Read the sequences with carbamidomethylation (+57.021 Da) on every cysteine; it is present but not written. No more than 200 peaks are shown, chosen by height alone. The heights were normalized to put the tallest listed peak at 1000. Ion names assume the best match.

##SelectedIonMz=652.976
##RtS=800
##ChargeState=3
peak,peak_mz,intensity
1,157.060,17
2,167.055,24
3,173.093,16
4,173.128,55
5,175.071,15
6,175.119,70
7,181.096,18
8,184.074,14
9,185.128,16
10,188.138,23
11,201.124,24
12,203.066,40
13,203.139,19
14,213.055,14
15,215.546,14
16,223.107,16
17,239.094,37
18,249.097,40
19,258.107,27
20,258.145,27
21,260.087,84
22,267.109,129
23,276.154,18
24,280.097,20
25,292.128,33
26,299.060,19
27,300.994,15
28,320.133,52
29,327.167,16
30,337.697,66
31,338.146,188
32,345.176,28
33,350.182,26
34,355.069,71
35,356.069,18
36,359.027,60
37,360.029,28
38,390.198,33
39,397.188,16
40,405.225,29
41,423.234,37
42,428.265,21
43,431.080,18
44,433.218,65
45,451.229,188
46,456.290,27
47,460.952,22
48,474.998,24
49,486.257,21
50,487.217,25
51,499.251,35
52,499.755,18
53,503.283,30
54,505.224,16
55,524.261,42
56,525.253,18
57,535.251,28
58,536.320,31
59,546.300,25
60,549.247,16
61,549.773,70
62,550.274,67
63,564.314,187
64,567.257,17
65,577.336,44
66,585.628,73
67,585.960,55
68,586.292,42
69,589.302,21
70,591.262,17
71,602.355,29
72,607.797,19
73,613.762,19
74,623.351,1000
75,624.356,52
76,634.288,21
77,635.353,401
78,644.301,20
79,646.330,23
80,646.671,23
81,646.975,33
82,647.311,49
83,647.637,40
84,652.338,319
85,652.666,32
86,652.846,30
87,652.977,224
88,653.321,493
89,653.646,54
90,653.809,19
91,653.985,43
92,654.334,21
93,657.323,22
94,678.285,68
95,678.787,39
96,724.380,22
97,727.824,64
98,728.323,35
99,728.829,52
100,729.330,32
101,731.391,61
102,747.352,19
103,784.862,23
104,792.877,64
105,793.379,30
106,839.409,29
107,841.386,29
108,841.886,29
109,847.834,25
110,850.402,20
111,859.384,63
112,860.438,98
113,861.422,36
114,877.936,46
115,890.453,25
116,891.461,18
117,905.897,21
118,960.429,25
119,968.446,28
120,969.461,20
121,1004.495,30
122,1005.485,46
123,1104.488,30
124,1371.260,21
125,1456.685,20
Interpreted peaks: 175.071 is a2; 203.066 is b2; 258.145 is y2-H2O; 260.087 is b3; 276.154 is y2; 390.198 is y3; 486.257 is y4-NH3; 487.217 is KDQD internal; 499.251 is y8²⁺; 499.755 is y8²⁺ 13C; 503.283 is y4; 549.247 is b10²⁺; 549.773 is y9²⁺; 550.274 is y9²⁺ 13C; 602.355 is y5; 613.762 is b11²⁺; 646.975 is precursor-H2O³⁺; 647.311 is precursor-NH3³⁺; 652.977 is precursor³⁺; 678.285 is b12²⁺; 678.787 is b12²⁺ 13C; 727.824 is b13²⁺; 728.323 is b13²⁺ 13C; 728.829 is b13²⁺ 13C2; 729.330 is b13²⁺ 13C3; 731.391 is y6; 792.877 is y13²⁺; 793.379 is y13²⁺ 13C; 841.386 is b15²⁺; 841.886 is b15²⁺ 13C; 859.384 is b8; 860.438 is y7; 877.936 is y15²⁺; 905.897 is b16²⁺; 960.429 is b9
Proposed sequence: SDGIKDQDTHEEVLNEK
ID confidence: high, 99%
Calculated monoisotopic mass: 1955.9072 Da
Observed mass: 1955.906 Da

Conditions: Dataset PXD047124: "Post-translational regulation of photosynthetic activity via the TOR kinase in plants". Sample origin: Nicotiana benthamiana. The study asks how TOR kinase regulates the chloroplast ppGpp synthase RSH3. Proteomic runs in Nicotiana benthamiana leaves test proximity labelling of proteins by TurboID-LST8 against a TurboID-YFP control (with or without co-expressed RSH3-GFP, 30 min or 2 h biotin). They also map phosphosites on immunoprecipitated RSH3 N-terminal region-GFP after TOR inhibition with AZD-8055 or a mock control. Conditions of this sample: material: leaf; treatment: AZD-8055 (TOR inhibitor); dose: 10 µM. Protease used: trypsin. The instrument in this experiment was Q Exactive; ions were fragmented by HCD.